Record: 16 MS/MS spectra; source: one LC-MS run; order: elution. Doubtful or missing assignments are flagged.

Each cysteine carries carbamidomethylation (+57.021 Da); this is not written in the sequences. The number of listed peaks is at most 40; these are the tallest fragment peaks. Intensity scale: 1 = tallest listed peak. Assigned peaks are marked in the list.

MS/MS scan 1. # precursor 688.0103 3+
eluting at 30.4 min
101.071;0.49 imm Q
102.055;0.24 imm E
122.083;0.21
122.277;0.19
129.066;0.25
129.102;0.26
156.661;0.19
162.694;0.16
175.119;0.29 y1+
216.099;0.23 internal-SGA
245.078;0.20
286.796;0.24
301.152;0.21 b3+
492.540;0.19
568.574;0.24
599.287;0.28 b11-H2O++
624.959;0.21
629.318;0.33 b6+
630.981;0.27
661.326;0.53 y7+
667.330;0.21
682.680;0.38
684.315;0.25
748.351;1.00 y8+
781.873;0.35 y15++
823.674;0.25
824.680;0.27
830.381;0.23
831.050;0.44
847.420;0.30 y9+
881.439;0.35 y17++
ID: TAQAKENTKENVSGAGETAR, 0.90
Neutral mass: 2061.009 Da; Residues whose order the peaks leave open: T1-Q3, A4-K5, N7-N11, G14-A19

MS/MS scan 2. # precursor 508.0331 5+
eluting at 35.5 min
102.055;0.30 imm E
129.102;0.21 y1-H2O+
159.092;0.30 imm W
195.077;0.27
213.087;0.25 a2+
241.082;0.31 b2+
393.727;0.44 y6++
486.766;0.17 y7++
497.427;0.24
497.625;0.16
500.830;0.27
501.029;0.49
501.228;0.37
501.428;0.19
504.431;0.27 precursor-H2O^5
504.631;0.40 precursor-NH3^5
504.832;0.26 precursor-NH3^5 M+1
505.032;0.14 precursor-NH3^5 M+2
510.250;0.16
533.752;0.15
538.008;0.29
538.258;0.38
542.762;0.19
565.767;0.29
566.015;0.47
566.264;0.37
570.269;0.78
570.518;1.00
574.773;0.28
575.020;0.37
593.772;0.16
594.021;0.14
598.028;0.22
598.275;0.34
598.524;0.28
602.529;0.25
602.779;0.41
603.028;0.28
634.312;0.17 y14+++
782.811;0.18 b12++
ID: [-17.0265]-QEEEHEQREEQEWPRKEEK, 0.60; or something else, 0.40
Neutral mass: 2535.129 Da

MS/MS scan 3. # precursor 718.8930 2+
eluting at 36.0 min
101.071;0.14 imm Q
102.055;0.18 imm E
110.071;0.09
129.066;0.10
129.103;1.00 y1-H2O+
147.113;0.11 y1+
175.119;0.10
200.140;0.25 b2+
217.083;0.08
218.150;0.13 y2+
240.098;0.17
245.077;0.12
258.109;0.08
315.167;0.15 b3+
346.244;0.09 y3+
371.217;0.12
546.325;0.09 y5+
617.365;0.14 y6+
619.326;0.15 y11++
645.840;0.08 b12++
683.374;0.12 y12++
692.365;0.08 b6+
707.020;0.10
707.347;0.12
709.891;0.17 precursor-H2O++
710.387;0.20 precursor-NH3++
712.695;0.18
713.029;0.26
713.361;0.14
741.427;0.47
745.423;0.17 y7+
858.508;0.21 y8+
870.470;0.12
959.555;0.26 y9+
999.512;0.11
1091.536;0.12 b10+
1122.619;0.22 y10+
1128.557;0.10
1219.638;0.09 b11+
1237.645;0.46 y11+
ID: AKDYTLQAAEKAK, 0.99
Neutral mass: 1435.771 Da; Residues whose order the peaks leave open: A9-E10
Probable co-eluting peptide: EQQQKQKQEEEPLEVQR (3+, m/z 718.70): y1+ 175.12, b2+ 258.11, y6+ 741.43, y7+ 870.47, y8+ 999.51, y9+ 1128.56

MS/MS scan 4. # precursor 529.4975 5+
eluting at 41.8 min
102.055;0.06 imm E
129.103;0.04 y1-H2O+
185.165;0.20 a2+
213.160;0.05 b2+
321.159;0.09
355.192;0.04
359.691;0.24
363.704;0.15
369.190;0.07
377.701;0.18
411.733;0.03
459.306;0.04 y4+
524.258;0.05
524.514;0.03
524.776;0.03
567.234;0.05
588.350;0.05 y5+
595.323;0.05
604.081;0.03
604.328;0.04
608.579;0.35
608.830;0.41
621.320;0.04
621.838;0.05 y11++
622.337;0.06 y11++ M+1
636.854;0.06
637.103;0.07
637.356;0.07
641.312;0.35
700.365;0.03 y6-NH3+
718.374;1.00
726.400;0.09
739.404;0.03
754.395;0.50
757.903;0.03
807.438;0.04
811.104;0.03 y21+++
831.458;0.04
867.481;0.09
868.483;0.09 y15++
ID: VISETLHKKEVHPVEVTEEGVRK, 0.60; or something else, 0.40
Neutral mass: 2642.451 Da

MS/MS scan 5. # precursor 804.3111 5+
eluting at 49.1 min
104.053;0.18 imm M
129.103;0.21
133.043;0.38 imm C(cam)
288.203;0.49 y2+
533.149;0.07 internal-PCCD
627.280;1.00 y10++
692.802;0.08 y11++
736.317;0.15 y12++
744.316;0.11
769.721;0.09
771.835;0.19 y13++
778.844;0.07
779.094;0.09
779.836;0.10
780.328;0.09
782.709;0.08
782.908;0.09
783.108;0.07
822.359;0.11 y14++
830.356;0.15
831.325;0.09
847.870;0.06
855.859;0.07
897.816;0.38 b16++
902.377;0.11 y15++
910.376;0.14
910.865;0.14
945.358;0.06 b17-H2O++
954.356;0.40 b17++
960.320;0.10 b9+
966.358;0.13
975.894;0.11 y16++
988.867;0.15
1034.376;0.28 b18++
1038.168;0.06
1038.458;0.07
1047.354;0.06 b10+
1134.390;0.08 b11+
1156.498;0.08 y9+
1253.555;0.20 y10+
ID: SDHSSSDDESSKPCCDLCM[+15.9949]CTASMPPQCHCADIR, 0.60; or SDHSSSDDESSKPCCDLCMCTASM[+15.9949]PPQCHCADIR, 0.30
These differ only in where the modification sits.
Neutral mass: 4016.519 Da

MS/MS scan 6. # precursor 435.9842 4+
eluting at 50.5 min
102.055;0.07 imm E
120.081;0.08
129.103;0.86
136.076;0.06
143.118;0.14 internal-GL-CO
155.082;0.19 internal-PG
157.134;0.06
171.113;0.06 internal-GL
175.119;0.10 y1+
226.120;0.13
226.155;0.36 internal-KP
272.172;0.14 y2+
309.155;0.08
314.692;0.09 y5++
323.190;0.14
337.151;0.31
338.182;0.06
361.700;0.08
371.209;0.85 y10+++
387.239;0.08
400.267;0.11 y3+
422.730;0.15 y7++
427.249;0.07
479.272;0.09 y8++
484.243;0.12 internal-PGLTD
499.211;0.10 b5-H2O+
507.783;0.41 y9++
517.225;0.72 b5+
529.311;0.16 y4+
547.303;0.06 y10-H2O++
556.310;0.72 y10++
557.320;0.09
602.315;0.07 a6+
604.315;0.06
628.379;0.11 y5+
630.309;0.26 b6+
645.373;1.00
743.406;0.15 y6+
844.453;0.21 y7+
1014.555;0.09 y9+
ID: KGESDLPGLTDVEKPR, 0.99
Neutral mass: 1739.908 Da; Residues whose order the peaks leave open: K1-D5

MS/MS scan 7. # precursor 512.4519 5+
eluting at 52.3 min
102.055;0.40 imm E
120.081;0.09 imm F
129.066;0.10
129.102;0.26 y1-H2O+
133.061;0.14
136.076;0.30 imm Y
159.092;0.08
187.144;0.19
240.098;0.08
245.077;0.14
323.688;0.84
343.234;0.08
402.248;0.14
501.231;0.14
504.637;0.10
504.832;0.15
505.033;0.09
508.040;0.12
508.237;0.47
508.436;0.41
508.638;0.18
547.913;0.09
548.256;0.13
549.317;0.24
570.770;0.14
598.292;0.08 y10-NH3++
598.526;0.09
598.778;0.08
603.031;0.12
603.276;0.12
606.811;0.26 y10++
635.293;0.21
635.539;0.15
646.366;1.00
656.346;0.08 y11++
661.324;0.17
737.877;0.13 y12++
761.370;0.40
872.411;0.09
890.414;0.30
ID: DQNSEKPGEVYVPRDENFGHLK, 0.60; or something else, 0.40
Neutral mass: 2557.223 Da
Probable co-eluting peptide: KTISSEDEPFNLR (3+, m/z 512.60): b3+ 343.23, y3+ 402.25, y4+ 549.32, y5+ 646.37, b7+ 761.37, b8+ 890.41

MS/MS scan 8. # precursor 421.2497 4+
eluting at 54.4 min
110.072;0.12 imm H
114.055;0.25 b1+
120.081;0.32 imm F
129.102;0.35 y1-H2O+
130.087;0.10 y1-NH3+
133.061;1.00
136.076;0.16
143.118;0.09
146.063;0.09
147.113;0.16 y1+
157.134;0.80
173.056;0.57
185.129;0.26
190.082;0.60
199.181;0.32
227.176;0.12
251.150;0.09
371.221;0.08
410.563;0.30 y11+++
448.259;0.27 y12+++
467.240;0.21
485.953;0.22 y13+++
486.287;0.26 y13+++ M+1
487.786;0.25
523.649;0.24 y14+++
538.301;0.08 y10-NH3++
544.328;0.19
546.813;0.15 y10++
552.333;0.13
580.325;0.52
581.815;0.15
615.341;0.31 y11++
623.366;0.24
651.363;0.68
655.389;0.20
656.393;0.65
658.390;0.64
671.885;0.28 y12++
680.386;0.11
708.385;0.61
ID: [+42.0106]-ALILHATKANKNAFK, 0.80; or ALILHATKANK[+42.0106]NAFK, 0.05; or something else, 0.15
These differ only in where the modification sits.
Neutral mass: 1680.970 Da

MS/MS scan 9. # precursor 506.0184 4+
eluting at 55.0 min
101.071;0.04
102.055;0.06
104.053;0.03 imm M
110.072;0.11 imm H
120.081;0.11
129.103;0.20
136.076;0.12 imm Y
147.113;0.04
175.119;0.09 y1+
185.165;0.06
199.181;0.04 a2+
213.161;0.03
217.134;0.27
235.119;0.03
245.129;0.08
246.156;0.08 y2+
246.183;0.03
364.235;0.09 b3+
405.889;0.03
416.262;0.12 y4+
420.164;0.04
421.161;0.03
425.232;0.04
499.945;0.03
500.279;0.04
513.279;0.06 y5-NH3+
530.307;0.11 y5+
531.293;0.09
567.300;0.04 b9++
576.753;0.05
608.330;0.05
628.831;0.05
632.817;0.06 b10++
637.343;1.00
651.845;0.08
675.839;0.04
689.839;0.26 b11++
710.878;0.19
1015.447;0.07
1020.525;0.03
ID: LLHPHYRDTMNINGLAR, 0.99
Neutral mass: 2020.044 Da; Residues whose order the peaks leave open: L1-H3, P4-T9, G14-L15

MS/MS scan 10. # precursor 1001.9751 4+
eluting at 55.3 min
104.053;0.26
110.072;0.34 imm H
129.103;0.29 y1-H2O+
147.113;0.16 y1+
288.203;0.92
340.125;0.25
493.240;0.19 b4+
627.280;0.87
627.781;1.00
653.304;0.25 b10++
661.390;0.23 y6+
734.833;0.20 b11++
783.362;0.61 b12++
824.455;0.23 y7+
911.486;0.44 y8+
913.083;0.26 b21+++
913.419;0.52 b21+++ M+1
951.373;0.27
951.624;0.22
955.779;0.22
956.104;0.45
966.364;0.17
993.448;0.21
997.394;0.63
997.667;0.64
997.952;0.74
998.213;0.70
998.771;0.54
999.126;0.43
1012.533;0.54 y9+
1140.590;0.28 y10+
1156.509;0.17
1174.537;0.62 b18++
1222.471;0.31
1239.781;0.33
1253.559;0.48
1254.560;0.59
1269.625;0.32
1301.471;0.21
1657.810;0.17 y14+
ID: [+42.0106]-AELHYQQQHQYPHRYPNDPYEQQTSYSTQVVK, 0.90
Neutral mass: 4003.871 Da; Residues whose order the peaks leave open: A1-H4, Y5-Q10, H13-D18, P19-E21, S27-V31

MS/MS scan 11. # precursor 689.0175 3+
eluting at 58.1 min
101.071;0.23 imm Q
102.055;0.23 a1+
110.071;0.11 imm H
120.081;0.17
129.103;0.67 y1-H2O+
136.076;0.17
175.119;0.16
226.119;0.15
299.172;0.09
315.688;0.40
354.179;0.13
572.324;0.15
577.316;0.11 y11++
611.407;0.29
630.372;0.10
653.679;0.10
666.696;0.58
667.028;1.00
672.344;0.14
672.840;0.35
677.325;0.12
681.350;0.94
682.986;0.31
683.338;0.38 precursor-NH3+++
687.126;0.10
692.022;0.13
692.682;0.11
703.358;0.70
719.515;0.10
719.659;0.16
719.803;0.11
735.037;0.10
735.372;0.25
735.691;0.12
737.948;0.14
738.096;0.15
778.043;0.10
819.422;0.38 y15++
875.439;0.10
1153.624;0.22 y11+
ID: EGLQPQQMPASVHSSLVEK, 0.60; or something else, 0.40
Neutral mass: 2064.031 Da

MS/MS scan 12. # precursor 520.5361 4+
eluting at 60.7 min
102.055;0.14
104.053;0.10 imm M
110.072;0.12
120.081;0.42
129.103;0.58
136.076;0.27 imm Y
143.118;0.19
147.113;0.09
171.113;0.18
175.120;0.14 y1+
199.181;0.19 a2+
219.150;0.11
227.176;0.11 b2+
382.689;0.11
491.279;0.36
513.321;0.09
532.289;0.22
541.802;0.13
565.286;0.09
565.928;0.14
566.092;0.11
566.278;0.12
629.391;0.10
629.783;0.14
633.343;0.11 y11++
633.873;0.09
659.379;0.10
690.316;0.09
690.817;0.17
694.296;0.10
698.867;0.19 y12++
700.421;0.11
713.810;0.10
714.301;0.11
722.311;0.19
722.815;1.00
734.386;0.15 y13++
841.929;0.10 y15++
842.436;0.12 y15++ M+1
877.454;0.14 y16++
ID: ILVANTAMDTDKVKIYGAR, 0.90
Neutral mass: 2078.115 Da; Residues whose order the peaks leave open: N5-T6, D9-A18

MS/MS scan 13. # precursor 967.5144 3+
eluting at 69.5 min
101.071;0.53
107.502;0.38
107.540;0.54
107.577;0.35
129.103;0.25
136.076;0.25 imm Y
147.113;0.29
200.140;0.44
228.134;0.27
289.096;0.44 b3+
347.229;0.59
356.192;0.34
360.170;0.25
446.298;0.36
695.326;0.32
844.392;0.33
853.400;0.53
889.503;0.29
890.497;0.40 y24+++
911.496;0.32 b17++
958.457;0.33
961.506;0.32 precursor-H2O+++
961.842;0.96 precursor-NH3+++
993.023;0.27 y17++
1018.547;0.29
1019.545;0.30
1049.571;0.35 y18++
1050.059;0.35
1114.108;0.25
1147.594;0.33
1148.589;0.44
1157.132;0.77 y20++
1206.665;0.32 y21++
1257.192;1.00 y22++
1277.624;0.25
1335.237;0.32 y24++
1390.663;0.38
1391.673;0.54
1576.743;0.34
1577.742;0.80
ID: CAGVTVSKLTLNRNGLHLPSYSPYPR, 0.90
Neutral mass: 2899.521 Da; Residues whose order the peaks leave open: C1-A2, S7-K8, T10-H17, L18-R26
Probable co-eluting peptide: NLQGENEEEDSGAIVTVK (2+, m/z 966.46): y1+ 147.11, b2+ 228.13, y3+ 347.23, b3+ 356.19, y4+ 446.30, y9+ 889.50, y10+ 1018.55, y11+ 1147.59, y15+ 1576.74

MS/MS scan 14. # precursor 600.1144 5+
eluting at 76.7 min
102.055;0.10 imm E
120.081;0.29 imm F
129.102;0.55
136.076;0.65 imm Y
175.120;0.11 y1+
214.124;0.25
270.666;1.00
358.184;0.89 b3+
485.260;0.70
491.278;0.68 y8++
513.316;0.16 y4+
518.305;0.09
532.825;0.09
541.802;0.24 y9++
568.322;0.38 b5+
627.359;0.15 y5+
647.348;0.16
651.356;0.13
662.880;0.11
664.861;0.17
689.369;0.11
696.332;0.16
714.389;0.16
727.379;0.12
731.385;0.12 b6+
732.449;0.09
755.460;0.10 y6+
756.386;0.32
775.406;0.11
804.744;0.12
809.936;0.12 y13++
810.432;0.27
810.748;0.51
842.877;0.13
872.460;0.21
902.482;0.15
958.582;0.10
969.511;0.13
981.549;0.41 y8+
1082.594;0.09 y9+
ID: SRNPIYSNNFGKFFEITPEKNPQLR, 0.90
Neutral mass: 2995.536 Da; Residues whose order the peaks leave open: S1-N3, P4-I5, S7-K12, F13-I16, P18-E19, P22-L24

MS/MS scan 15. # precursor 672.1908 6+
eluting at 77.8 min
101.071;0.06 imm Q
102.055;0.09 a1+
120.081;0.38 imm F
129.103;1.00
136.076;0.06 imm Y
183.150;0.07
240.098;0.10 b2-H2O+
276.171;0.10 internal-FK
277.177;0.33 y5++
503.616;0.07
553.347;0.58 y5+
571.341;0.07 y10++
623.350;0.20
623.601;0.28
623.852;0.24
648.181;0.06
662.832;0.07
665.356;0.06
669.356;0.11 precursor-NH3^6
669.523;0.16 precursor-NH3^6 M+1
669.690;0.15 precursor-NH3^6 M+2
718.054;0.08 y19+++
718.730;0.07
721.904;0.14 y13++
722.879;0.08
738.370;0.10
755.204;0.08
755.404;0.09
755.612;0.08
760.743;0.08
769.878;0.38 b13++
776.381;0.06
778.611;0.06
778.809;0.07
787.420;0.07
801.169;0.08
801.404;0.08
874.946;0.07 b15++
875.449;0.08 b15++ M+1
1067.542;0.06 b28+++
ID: [+42.0106]-SQEQLKKPQGEQDPIKYGDVFKVSDELAFKPIAPR, 0.50; or something else, 0.50
Neutral mass: 4027.101 Da

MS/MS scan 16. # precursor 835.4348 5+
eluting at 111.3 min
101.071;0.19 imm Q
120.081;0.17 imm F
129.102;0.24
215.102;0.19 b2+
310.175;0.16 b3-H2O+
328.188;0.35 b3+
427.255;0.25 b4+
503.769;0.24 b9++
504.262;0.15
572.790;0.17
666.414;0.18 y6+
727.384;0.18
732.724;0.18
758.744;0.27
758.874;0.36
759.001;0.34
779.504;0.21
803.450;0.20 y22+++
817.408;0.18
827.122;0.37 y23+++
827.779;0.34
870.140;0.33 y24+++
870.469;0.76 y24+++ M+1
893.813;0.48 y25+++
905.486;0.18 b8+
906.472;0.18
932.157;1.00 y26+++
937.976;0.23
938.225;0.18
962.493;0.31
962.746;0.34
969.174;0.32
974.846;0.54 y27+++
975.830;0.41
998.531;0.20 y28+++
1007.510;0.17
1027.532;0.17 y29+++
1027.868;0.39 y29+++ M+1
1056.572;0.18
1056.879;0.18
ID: [+42.0106]-ATLVVHNQTSSAQDAEALQQAFKGWGADDKAIIAILGHR, 0.90
Neutral mass: 4172.138 Da; Residues whose order the peaks leave open: A1-T2, V5-Q8, L18-I33, A34-R39

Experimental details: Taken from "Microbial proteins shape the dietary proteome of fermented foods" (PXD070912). Digested with trypsin. Instrument = Orbitrap Exploris 480; fragmentation = HCD.